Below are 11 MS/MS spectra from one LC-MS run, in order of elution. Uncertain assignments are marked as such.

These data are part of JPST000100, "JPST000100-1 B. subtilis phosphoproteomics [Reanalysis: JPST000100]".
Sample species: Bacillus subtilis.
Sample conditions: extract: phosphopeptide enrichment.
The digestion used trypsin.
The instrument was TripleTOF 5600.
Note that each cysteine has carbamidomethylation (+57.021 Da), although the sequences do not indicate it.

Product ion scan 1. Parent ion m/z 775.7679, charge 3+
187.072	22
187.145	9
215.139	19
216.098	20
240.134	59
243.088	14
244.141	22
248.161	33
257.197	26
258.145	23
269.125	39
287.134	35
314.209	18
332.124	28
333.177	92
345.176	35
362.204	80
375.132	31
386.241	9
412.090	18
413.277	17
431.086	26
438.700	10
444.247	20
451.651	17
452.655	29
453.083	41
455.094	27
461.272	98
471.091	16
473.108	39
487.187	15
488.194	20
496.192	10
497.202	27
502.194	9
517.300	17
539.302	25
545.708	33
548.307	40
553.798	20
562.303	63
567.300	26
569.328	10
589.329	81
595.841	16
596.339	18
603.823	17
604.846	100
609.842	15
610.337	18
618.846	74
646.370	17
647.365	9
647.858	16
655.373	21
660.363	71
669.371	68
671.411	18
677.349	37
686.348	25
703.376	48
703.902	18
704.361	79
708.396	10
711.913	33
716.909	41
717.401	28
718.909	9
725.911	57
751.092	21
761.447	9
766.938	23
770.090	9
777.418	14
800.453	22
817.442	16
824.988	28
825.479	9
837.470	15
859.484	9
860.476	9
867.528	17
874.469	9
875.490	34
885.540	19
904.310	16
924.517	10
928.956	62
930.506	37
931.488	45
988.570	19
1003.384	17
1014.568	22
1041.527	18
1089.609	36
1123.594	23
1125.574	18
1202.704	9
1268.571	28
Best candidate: no confident match

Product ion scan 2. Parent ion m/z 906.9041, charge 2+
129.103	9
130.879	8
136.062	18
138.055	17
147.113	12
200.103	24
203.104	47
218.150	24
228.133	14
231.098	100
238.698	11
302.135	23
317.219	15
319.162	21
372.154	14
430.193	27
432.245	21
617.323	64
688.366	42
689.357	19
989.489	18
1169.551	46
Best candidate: TEAQVQS[Phospho]TAEAGQDVAK
Reliability: probable
PTMs: phosphorylation on S7; Molecular formula: C70H118N21O33P; Bond coverage: 10 of 16; Protein: Dihydrolipoyllysine-residue acetyltransferase component of pyruvate dehydrogenase complex (pdhC, P21883); Residues: 97-113
What each peak is: 129.103 (y1-H2O); 147.113 (y1); 200.103 (internal AQ); 203.104 (a2); 218.150 (y2); 228.133 (internal QV); 231.098 (b2); 302.135 (b3); 317.219 (y3); 372.154 (internal AGQD); 430.193 (b4); 432.245 (y4); 617.323 (y6); 688.366 (y7); 989.489 (y10)

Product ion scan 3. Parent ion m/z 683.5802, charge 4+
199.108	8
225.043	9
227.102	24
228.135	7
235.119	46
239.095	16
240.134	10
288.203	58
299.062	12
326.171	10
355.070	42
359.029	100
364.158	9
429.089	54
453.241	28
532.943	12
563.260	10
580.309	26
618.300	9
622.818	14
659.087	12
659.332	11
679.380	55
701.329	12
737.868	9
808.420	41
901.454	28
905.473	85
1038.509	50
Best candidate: LNVYRGS[Phospho]EHPHEAQKPEVYELR
Reliability: probable
PTMs: phosphorylation on S7; Molecular formula: C117H180N35O39P; Bond coverage: 6 of 21; Protein: Large ribosomal subunit protein uL13 (rplM, P70974); Residues: 123-144
What each peak is: 199.108 (internal PE-CO); 227.102 (internal PE); 228.135 (b2); 235.119 (internal HP); 288.203 (y2); 326.171 (internal PEV); 453.241 (y7++); 563.260 (internal PHEAQ); 580.309 (y4); 659.087 (precursor-H3PO4++++); 659.332 (precursor-H3PO4++++ iso1); 679.380 (y5); 701.329 (b12-H3PO4++); 808.420 (y6); 901.454 (b8-H3PO4); 905.473 (y7); 1038.509 (b9-H3PO4)

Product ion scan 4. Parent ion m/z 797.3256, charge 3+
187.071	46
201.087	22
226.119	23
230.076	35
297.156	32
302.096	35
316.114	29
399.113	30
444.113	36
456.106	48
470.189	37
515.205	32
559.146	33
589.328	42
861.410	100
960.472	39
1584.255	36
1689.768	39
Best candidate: ADDNVVDAEY[Phospho]EEVNDDQNKK
Reliability: probable
PTMs: phosphorylation on Y10; Molecular formula: C94H145N26O45P; Bond coverage: 5 of 19; Protein: Chaperone protein DnaK (dnaK, P17820); Residues: 592-611
What each peak is: 187.071 (b2); 201.087 (internal AE); 230.076 (internal DN); 302.096 (b3); 316.114 (internal DAE); 399.113 (b4-NH3); 444.113 (internal AEY[Phospho]); 515.205 (b5); 559.146 (internal DAEY[Phospho]); 861.410 (y7); 960.472 (y8)

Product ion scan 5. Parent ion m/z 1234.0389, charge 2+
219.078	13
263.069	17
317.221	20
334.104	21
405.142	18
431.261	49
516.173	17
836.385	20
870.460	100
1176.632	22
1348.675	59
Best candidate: AM[Oxidation]DAEAGVM[Oxidation]ISAS[Phospho]HNPVQDNGIK
Reliability: possible
Lower-ranked matches: AM[Oxidation]DAEAGVM[Oxidation]IS[Phospho]ASHNPVQDNGIK [unlikely]
Protein: Phosphoglucosamine mutase (glmM, O34824); Residues: 88-110
What each peak is for the first candidate: 219.078 (b2); 263.069 (internal M[Oxidation]D); 317.221 (y3); 334.104 (b3); 405.142 (b4); 431.261 (y4); 516.173 (b5-H2O); 870.460 (y8); 1348.675 (y13-H3PO4)

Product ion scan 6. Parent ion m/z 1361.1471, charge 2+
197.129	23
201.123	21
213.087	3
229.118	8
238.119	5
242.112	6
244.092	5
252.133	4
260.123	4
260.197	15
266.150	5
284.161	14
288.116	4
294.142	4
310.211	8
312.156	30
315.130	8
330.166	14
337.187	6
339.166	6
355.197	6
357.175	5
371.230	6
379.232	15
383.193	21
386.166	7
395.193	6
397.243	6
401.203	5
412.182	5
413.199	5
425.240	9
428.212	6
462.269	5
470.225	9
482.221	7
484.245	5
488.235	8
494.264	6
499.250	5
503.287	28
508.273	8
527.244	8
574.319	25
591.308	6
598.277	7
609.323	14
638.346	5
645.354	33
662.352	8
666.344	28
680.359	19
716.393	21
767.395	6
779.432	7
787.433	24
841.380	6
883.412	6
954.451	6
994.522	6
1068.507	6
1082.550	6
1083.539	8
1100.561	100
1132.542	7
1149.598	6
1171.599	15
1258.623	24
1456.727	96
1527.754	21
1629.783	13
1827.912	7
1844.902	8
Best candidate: DITAS[Phospho]PVLSETAPTSAPSEAAAANEIK
Reliability: possible
Lower-ranked matches: DITASPVLS[Phospho]ETAPTSAPSEAAAANEIK [unlikely]; DITASPVLSET[Phospho]APTSAPSEAAAANEIK [unlikely]
Protein: PTS system mannose-specific EIIBCA component (manP, O31645); Residues: 460-486
What each peak is for the first candidate: 197.129 (internal PV); 201.123 (a2); 229.118 (b2); 242.112 (internal TSA-H2O); 244.092 (internal NE); 260.123 (internal TSA); 260.197 (y2); 288.116 (internal SEA); 310.211 (internal PVL); 312.156 (b3-H2O); 315.130 (internal ANE); 330.166 (b3); 339.166 (internal NEI-H2O); 357.175 (internal NEI); 371.230 (y3-H2O); 383.193 (b4-H2O); 386.166 (internal AANE); 397.243 (internal PVLS); 401.203 (b4); 428.212 (internal ANEI); 470.225 (b5-H3PO4); 503.287 (y4); 527.244 (internal PSEAAA); 574.319 (y5); 645.354 (y6); 666.344 (b7-H3PO4); 716.393 (y7); 779.432 (b8-H3PO4); 787.433 (y8); 1082.550 (y11-H2O); 1083.539 (y11-NH3); 1100.561 (y11); 1171.599 (y12); 1258.623 (y13); 1456.727 (y15); 1527.754 (y16); 1844.902 (y19)

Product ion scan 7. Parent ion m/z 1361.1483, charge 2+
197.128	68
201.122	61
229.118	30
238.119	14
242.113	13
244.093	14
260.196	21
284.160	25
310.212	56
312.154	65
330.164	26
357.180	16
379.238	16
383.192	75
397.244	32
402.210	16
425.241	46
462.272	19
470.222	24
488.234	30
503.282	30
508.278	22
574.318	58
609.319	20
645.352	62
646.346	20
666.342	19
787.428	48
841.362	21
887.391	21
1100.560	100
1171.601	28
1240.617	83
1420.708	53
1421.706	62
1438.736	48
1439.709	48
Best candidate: DITASPVLSETAPTS[Phospho]APSEAAAANEIK
Reliability: possible
Lower-ranked matches: DITASPVLSETAPT[Phospho]SAPSEAAAANEIK [unlikely]; DITASPVLSET[Phospho]APTSAPSEAAAANEIK [unlikely]; DITASPVLS[Phospho]ETAPTSAPSEAAAANEIK [unlikely]
Protein: PTS system mannose-specific EIIBCA component (manP, O31645); Residues: 460-486
What each peak is for the first candidate: 197.128 (internal PV); 201.122 (a2); 229.118 (b2); 244.093 (internal NE); 260.196 (y2); 284.160 (internal SPV); 310.212 (internal PVL); 312.154 (b3-H2O); 330.164 (b3); 383.192 (b4-H2O); 397.244 (internal SPVL); 470.222 (b5-H2O); 488.234 (b5); 503.282 (y4); 574.318 (y5); 645.352 (y6); 666.342 (b7-H2O); 787.428 (y8); 1100.560 (y11); 1171.601 (y12); 1240.617 (y13-H3PO4)

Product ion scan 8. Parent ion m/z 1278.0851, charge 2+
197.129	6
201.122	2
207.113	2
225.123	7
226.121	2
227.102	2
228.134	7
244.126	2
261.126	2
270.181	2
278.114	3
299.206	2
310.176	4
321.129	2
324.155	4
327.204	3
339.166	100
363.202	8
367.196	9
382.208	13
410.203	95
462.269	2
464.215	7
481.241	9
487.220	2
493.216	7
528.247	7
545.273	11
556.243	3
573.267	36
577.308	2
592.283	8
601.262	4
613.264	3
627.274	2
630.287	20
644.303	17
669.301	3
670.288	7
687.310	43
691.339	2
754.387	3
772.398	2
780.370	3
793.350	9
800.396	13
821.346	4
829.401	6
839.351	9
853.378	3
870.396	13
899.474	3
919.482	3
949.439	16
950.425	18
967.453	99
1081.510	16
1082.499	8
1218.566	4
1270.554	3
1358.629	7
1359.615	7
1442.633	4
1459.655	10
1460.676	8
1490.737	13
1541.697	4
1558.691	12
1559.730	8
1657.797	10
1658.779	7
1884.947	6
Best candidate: [Gln->pyro-Glu]-QLNAYGGIVVTAS[Phospho]HNPPEYNGYK
Reliability: probable
Lower-ranked matches: [Gln->pyro-Glu]-QLNAYGGIVVT[Phospho]ASHNPPEYNGYK [unlikely]
PTMs: cyclisation to pyroglutamate on the N-terminus and phosphorylation on S13; Molecular formula: C112H164N29O38P; Bond coverage: 14 of 22; Protein: Phosphoglucomutase (pgcA, P18159); Residues: 134-156
What each peak is for the first candidate: 197.129 (a2); 201.122 (internal VT); 207.113 (b2-H2O); 225.123 (b2); 227.102 (internal PE); 228.134 (internal LN); 270.181 (internal GIV); 278.114 (internal YN); 310.176 (y2); 324.155 (internal PPE); 327.204 (internal GGIV); 339.166 (b3); 367.196 (y3); 382.208 (a4); 410.203 (b4); 464.215 (y4-NH3); 481.241 (y4); 487.220 (internal PPEY); 545.273 (a5); 556.243 (b5-NH3); 573.267 (b5); 601.262 (internal PPEYN); 613.264 (b6-NH3); 627.274 (y5-NH3); 630.287 (b6); 644.303 (y5); 669.301 (b7-H2O); 670.288 (b7-NH3); 687.310 (b7); 772.398 (a8); 800.396 (b8); 829.401 (y15-H3PO4++); 853.378 (y7-NH3); 870.396 (y7); 949.439 (y8-H2O); 950.425 (y8-NH3); 967.453 (y8); 1218.566 (y10); 1459.655 (y13-H3PO4); 1490.737 (b15-H3PO4); 1657.797 (y15-H3PO4)

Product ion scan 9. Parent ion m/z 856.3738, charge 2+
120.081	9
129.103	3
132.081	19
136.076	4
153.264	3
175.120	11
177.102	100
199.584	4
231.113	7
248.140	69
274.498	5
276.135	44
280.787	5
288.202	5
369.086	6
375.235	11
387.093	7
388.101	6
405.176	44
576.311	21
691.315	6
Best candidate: unassigned

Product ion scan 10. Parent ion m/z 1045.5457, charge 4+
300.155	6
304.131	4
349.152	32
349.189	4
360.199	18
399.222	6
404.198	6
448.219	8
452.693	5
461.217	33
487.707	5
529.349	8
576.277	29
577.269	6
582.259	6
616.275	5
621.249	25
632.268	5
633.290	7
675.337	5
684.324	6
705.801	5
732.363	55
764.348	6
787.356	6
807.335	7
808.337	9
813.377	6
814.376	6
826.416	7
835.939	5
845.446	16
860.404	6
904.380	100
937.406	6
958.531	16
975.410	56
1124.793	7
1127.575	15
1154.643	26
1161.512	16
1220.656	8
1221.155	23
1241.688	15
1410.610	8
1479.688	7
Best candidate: no peptide assigned

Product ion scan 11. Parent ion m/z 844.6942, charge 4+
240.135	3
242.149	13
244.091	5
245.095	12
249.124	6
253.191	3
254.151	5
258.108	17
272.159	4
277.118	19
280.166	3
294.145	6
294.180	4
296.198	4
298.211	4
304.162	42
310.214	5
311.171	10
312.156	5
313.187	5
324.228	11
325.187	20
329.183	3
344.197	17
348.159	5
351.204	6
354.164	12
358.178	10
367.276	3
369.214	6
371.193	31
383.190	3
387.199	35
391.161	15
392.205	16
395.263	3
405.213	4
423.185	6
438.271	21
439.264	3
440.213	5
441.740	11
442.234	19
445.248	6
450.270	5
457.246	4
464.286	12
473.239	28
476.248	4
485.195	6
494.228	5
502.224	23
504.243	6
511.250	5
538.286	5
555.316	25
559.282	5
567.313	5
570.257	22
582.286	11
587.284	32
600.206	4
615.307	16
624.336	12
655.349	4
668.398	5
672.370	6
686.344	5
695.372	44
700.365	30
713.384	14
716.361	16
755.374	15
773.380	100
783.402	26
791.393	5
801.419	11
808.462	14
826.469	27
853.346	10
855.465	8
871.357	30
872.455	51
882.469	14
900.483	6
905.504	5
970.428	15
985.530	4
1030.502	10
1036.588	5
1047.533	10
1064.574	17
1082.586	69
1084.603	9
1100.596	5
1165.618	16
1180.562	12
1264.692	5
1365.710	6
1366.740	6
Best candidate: IALQELSAPLIPVFENITVM[Oxidation]PLVGTIDT[Phospho]ER
Reliability: probable
PTMs: oxidation on M20 and phosphorylation on T28; Molecular formula: C149H248N35O49PS; Bond coverage: 9 of 29; Protein: RsbT co-antagonist protein RsbRA (rsbRA, P42409); Residues: 144-173
What each peak is: 254.151 (internal LSA-H2O); 272.159 (internal LSA); 298.211 (b3); 304.162 (y2); 310.214 (internal IPV); 311.171 (internal NIT-H2O); 313.187 (internal ALQ); 324.228 (internal PLI); 329.183 (internal NIT); 344.197 (internal PVF); 348.159 (internal TVM[Oxidation]); 358.178 (internal M[Oxidation]PL); 369.214 (internal LSAP); 371.193 (internal LQE); 387.199 (y3-H3PO4); 391.161 (internal FEN); 395.263 (internal APLI); 442.234 (internal ALQE); 457.246 (internal VM[Oxidation]PL); 473.239 (internal PVFE); 502.224 (y4-H3PO4); 504.243 (internal FENI); 538.286 (b5-NH3); 555.316 (b5); 587.284 (internal PVFEN); 600.206 (y4); 615.307 (y5-H3PO4); 668.398 (b6); 700.365 (internal PVFENI); 716.361 (y6-H3PO4); 773.380 (y7-H3PO4); 808.462 (b8-H2O); 826.469 (b8); 853.346 (y7-H2O); 871.357 (y7); 872.455 (y8-H3PO4); 905.504 (b9-H2O); 970.428 (y8); 985.530 (y9-H3PO4); 1082.586 (y10-H3PO4); 1180.562 (y10)